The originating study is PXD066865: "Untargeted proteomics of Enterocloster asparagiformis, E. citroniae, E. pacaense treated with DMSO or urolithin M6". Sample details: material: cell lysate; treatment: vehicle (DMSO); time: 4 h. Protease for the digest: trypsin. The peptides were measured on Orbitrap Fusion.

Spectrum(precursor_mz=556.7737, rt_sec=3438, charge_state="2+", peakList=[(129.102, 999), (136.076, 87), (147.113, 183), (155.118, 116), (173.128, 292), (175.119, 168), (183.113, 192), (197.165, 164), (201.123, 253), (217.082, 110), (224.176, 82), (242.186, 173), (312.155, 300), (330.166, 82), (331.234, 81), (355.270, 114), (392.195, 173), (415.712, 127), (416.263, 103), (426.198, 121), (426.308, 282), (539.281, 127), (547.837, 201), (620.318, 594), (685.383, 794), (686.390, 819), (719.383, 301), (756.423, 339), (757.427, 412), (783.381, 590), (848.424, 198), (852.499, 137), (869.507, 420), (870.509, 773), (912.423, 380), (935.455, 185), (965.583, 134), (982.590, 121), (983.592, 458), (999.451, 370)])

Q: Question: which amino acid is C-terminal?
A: That is arginine (R).

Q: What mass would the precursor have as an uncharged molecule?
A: Applying (m/z − 1.00728) × 2 yields 1111.533 Da.

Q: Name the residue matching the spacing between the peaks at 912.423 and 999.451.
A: The difference is 87.028, which corresponds to serine (S), residue mass 87.032.

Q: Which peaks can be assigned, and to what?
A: 175.119 y1 | 416.263 y3 | 620.318 y5 | 783.381 y6 | 392.195 y6²⁺ | 912.423 y7 | 999.451 y8 | 201.123 b2 | 330.166 b3 | 719.383 y6-CH4SO | 848.424 y7-CH4SO | 935.455 y8-CH4SO | 183.113 b2-H2O | 312.155 b3-H2O | 173.128 a2 | 136.076 imm(Y)

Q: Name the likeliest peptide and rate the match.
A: LSEYGM[Oxidation]QLR [confident]
Further peaks fit a co-eluting peptide: KLLAPGAEAIK (2+, m/z 555.85): 147.113 y1 | 242.186 b2 | 331.234 y3 | 355.270 b3 | 426.308 b4 | 685.383 y7 | 756.423 y8 | 869.507 y9 | 982.590 y10